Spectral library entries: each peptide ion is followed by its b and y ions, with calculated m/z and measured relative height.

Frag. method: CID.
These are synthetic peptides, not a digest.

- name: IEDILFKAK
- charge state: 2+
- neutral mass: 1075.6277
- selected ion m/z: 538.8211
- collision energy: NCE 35
| m/e | Relative intensity [%] | assignment |
| ----- | ----- | ----- |
| 218.150 | 7 | y(2) |
| 243.134 | 30 | b(2) |
| 247.160 | 2 | y(4)++ |
| 346.245 | 10 | y(3) |
| 358.161 | 39 | b(3) |
| 360.244 | 2 | y(6)++ |
| 417.758 | 25 | y(7)++ |
| 430.250 | 1 | b(7)++ |
| 465.768 | 3 | b(8)++ |
| 471.245 | 18 | b(4) |
| 482.279 | 31 | y(8)++ |
| 493.313 | 49 | y(4) |
| 584.329 | 8 | b(5) |
| 606.397 | 54 | y(5) |
| 719.481 | 22 | y(6) |
| 731.397 | 5 | b(6) |
| 834.508 | 100 | y(7) |
| 859.492 | 2 | b(7) |
| 930.529 | 45 | b(8) |
| 963.551 | 18 | y(8) |
$$$$

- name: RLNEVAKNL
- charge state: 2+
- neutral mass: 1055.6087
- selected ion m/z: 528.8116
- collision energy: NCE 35
| m/e | Relative intensity [%] | assignment |
| ----- | ----- | ----- |
| 246.145 | 21 | y(2) |
| 270.192 | 1 | b(2) |
| 374.240 | 15 | y(3) |
| 384.235 | 3 | b(3) |
| 406.243 | 6 | b(7)++ |
| 445.277 | 13 | y(4) |
| 450.761 | 2 | y(8)++ |
| 463.264 | 41 | b(8)++ |
| 513.278 | 19 | b(4) |
| 544.345 | 5 | y(5) |
| 612.346 | 40 | b(5) |
| 683.383 | 90 | b(6) |
| 811.478 | 100 | b(7) |
$$$$

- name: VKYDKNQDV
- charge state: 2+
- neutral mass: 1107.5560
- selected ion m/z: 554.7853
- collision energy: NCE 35
| m/e | Relative intensity [%] | assignment |
| ----- | ----- | ----- |
| 228.171 | 19 | b(2) |
| 233.113 | 2 | y(2) |
| 361.172 | 1 | y(3) |
| 374.703 | 2 | b(6)++ |
| 391.234 | 7 | b(3) |
| 438.732 | 5 | b(7)++ |
| 475.215 | 5 | y(4) |
| 496.246 | 58 | b(8)++ |
| 505.251 | 61 | y(8)++ |
| 506.261 | 7 | b(4) |
| 603.310 | 9 | y(5) |
| 634.356 | 6 | b(5) |
| 718.337 | 16 | y(6) |
| 748.399 | 2 | b(6) |
| 876.457 | 4 | b(7) |
| 881.400 | 100 | y(7) |
$$$$

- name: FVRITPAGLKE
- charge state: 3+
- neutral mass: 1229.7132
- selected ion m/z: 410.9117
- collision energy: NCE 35
| m/e | Relative intensity [%] | assignment |
| ----- | ----- | ----- |
| 148.060 | 2 | y(1) |
| 223.634 | 2 | y(4)++ |
| 247.144 | 3 | b(2) |
| 276.155 | 2 | y(2) |
| 307.679 | 100 | y(6)++ |
| 309.192 | 23 | b(5)++ |
| 357.719 | 13 | b(6)++ |
| 358.203 | 8 | y(7)++ |
| 389.239 | 4 | y(3) |
| 393.237 | 39 | b(7)++ |
| 403.245 | 2 | b(3) |
| 421.748 | 3 | b(8)++ |
| 446.261 | 30 | y(4) |
| 478.290 | 2 | b(9)++ |
| 492.795 | 13 | y(9)++ |
| 516.329 | 4 | b(4) |
| 517.298 | 16 | y(5) |
| 542.330 | 9 | y(10)++ |
| 614.351 | 31 | y(6) |
| 617.377 | 37 | b(5) |
| 955.572 | 1 | b(9) |
$$$$

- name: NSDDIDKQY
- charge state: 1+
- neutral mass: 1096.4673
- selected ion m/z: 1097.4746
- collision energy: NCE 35
| m/e | Relative intensity [%] | assignment |
| ----- | ----- | ----- |
| 432.136 | 11 | b(4) |
| 438.235 | 13 | y(3) |
| 545.220 | 17 | b(5) |
| 553.262 | 12 | y(4) |
| 660.247 | 20 | b(6) |
| 666.346 | 10 | y(5) |
| 781.373 | 16 | y(6) |
| 788.342 | 21 | b(7) |
| 896.400 | 6 | y(7) |
| 916.401 | 100 | b(8) |
| 983.432 | 5 | y(8) |
$$$$

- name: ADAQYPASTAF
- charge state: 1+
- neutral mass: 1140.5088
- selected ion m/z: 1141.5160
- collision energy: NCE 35
| m/e | Relative intensity [%] | assignment |
| ----- | ----- | ----- |
| 549.230 | 7 | b(5) |
| 593.293 | 100 | y(6) |
| 646.283 | 2 | b(6) |
| 717.320 | 14 | b(7) |
| 756.356 | 29 | y(7) |
| 804.352 | 13 | b(8) |
| 884.415 | 6 | y(8) |
| 905.400 | 41 | b(9) |
| 955.452 | 6 | y(9) |
| 976.437 | 71 | b(10) |
$$$$

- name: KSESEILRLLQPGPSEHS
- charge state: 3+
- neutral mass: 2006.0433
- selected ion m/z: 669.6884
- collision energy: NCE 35
| m/e | Relative intensity [%] | assignment |
| ----- | ----- | ----- |
| 216.608 | 1 | b(4)++ |
| 243.109 | 5 | y(2) |
| 345.177 | 2 | b(3) |
| 355.659 | 6 | y(7)++ |
| 432.209 | 2 | b(4) |
| 459.183 | 2 | y(4) |
| 472.264 | 3 | b(8)++ |
| 528.806 | 4 | b(9)++ |
| 532.772 | 2 | y(10)++ |
| 556.236 | 7 | y(5) |
| 561.251 | 6 | b(5) |
| 585.348 | 20 | b(10)++ |
| 610.823 | 9 | y(11)++ |
| 613.258 | 13 | y(6) |
| 649.377 | 58 | b(11)++ |
| 674.336 | 2 | b(6) |
| 697.904 | 2 | b(12)++ |
| 710.310 | 67 | y(7) |
| 723.907 | 11 | y(13)++ |
| 726.414 | 8 | b(13)++ |
| 774.941 | 3 | b(14)++ |
| 787.420 | 3 | b(7) |
| 788.428 | 7 | y(14)++ |
| 818.457 | 6 | b(15)++ |
| 831.944 | 16 | y(15)++ |
| 838.369 | 8 | y(8) |
| 882.978 | 61 | b(16)++ |
| 896.465 | 20 | y(16)++ |
| 939.981 | 100 | y(17)++ |
| 943.521 | 2 | b(8) |
| 951.453 | 7 | y(9) |
| 1064.537 | 2 | y(10) |
| 1169.689 | 19 | b(10) |
| 1297.747 | 7 | b(11) |
$$$$

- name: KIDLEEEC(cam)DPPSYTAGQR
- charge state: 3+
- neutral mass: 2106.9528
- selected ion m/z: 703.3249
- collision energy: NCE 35
| m/e | Relative intensity [%] | assignment |
| ----- | ----- | ----- |
| 360.199 | 7 | y(3) |
| 429.216 | 1 | b(7)++ |
| 431.236 | 9 | y(4) |
| 440.220 | 8 | y(8)++ |
| 470.297 | 4 | b(4) |
| 488.746 | 100 | y(9)++ |
| 509.232 | 2 | b(8)++ |
| 532.284 | 13 | y(5) |
| 546.259 | 11 | y(10)++ |
| 566.745 | 13 | b(9)++ |
| 599.340 | 8 | b(5) |
| 615.271 | 22 | b(10)++ |
| 626.275 | 5 | y(11)++ |
| 663.798 | 5 | b(11)++ |
| 690.796 | 4 | y(12)++ |
| 695.347 | 10 | y(6) |
| 728.383 | 6 | b(6) |
| 755.317 | 6 | y(13)++ |
| 782.379 | 7 | y(7) |
| 788.845 | 3 | b(13)++ |
| 819.839 | 2 | y(14)++ |
| 839.369 | 9 | b(14)++ |
| 857.425 | 5 | b(7) |
| 874.888 | 3 | b(15)++ |
| 876.381 | 2 | y(15)++ |
| 879.432 | 23 | y(8) |
| 933.894 | 2 | y(16)++ |
| 967.428 | 6 | b(17)++ |
| 976.485 | 13 | y(9) |
| 990.436 | 1 | y(17)++ |
| 1017.456 | 5 | b(8) |
| 1091.512 | 3 | y(10) |
| 1132.483 | 58 | b(9) |
| 1229.535 | 2 | b(10) |
$$$$

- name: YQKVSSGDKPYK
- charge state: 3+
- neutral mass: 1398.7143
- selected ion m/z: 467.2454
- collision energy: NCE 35
| m/e | Relative intensity [%] | assignment |
| ----- | ----- | ----- |
| 147.113 | 6 | y(1) |
| 260.150 | 2 | b(4)++ |
| 268.166 | 9 | y(4)++ |
| 292.129 | 37 | b(2) |
| 303.666 | 1 | b(5)++ |
| 310.176 | 2 | y(2) |
| 325.679 | 2 | y(5)++ |
| 347.182 | 2 | b(6)++ |
| 354.190 | 6 | y(6)++ |
| 397.706 | 12 | y(7)++ |
| 407.229 | 30 | y(3) |
| 420.224 | 3 | b(3) |
| 433.206 | 3 | b(8)++ |
| 441.222 | 16 | y(8)++ |
| 490.756 | 24 | y(9)++ |
| 497.254 | 3 | b(9)++ |
| 519.293 | 8 | b(4) |
| 535.324 | 10 | y(4) |
| 545.780 | 47 | b(10)++ |
| 554.803 | 100 | y(10)++ |
| 606.325 | 5 | b(5) |
| 618.833 | 27 | y(11)++ |
| 627.312 | 19 | b(11)++ |
| 650.351 | 4 | y(5) |
| 693.357 | 2 | b(6) |
| 707.372 | 8 | y(6) |
| 794.404 | 6 | y(7) |
| 865.405 | 6 | b(8) |
| 881.436 | 10 | y(8) |
| 980.505 | 6 | y(9) |
| 993.500 | 1 | b(9) |
$$$$

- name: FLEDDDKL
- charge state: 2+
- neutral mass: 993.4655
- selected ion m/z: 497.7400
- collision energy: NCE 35
| m/e | Relative intensity [%] | assignment |
| ----- | ----- | ----- |
| 245.629 | 1 | y(4)++ |
| 260.197 | 4 | y(2) |
| 261.160 | 35 | b(2) |
| 375.224 | 9 | y(3) |
| 390.202 | 7 | b(3) |
| 424.206 | 3 | y(7)++ |
| 432.193 | 18 | b(7)++ |
| 490.251 | 6 | y(4) |
| 505.229 | 1 | b(4) |
| 605.278 | 18 | y(5) |
| 620.256 | 6 | b(5) |
| 734.320 | 100 | y(6) |
| 735.283 | 34 | b(6) |
| 847.404 | 6 | y(7) |
| 863.378 | 11 | b(7) |
$$$$